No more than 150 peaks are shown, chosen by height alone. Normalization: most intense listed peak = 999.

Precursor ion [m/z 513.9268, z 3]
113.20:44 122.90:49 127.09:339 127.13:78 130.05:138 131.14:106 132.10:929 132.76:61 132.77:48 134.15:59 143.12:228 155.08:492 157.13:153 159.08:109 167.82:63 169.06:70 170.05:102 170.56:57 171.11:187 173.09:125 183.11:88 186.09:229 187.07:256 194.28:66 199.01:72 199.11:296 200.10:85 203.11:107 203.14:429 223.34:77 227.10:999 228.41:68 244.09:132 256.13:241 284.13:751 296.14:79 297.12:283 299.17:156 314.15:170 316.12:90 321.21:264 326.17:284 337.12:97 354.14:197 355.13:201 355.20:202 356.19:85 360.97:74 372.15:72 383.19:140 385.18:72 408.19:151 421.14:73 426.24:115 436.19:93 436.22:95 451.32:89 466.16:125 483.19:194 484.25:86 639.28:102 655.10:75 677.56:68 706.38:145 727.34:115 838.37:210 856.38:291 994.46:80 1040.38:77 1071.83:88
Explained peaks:
y2 203.14
b9 856.38
a2 143.12
b9-H2O 838.37
b2 171.11
b3 299.17
b8 727.34
reporter 131.14
b5 484.25
b4 356.19
b11-H2O 994.46
reporter 127.13
reporter 134.15
Leading candidate: VAQGQGEGEVGPEVAL (confidence 90%)
Mods: none
Calculated monoisotopic mass: 1538.7577 Da
Mass error: +0.6 ppm
Matched intensity: 17%
Cleavages seen: 7 of 15
Organism: Mus musculus
Residues the ladder does not order: V1-A2, G6-G8, V10-V14, A15-L16

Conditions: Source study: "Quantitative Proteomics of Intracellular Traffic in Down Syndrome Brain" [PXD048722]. The sample comes from Mus musculus. Sample conditions: strain: Ts65Dn x B6C3F1 offspring; material: cerebral cortex synaptic fraction; extract: Triton-insoluble synaptic fraction. Digested with trypsin. Spectra were acquired on Orbitrap Fusion.